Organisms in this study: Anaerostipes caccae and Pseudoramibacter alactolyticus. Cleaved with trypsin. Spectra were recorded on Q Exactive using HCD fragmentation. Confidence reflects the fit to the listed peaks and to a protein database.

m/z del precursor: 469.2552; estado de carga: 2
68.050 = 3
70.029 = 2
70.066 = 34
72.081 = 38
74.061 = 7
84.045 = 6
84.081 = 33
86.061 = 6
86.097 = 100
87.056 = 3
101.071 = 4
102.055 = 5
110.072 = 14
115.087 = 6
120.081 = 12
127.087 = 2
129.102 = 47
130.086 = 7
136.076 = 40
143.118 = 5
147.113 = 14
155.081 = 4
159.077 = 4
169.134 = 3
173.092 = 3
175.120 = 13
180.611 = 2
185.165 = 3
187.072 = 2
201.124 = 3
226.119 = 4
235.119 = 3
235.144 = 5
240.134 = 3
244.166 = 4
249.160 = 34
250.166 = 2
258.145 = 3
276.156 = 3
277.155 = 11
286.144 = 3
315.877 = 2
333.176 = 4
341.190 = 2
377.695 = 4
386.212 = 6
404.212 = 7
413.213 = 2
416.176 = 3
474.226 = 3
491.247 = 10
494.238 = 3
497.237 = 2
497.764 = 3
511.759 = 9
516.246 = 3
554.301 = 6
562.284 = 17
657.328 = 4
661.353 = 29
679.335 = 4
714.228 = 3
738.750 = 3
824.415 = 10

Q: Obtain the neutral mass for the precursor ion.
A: Take the m/z, subtract 1.00728, multiply what remains by 2, and you get 936.496 Da.

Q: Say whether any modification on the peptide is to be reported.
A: No, none to report.

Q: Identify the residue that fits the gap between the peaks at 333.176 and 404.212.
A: The distance between the peaks is 71.036, which fits the residue mass of alanine (A), 71.037.

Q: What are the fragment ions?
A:
- 147.11: y1 +K
- 276.16: y2 +E
- 333.18: y3 +G
- 404.21: y4 +A
- 491.25: y5 +S
- 562.28: y6 +A
- 661.35: y7 +V
- 824.42: y8 +Y
- 277.16: b2 +IY
- 129.10: y1-H2O
- 130.09: y1-NH3
- 258.15: y2-H2O
- 249.16: a2
- 159.08: int(AS)
- 187.07: int(GE)
- 72.08: Imm-V
- 84.05: Imm-E-H2O
- 84.08: Imm-K-NH3
- 86.10: Imm-L/I
- 102.06: Imm-E
- 136.08: Imm-Y

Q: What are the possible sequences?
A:
1) IYVASAGEK: 99%

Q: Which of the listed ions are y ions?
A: y1, y2, y3, y4, y5, y6, y7 and y8.

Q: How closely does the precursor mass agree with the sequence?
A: With a calculated m/z of 469.2531, the error comes to +4.5 ppm.

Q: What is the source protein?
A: Haloacid dehalogenase-like hydrolase (ANACAC_00561, B0MAI6, Anaerostipes caccae), residues 23 to 31.

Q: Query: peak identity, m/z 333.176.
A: m/z 333.176 is due to y3, that is, the last 3 residues (GEK), charge 1+.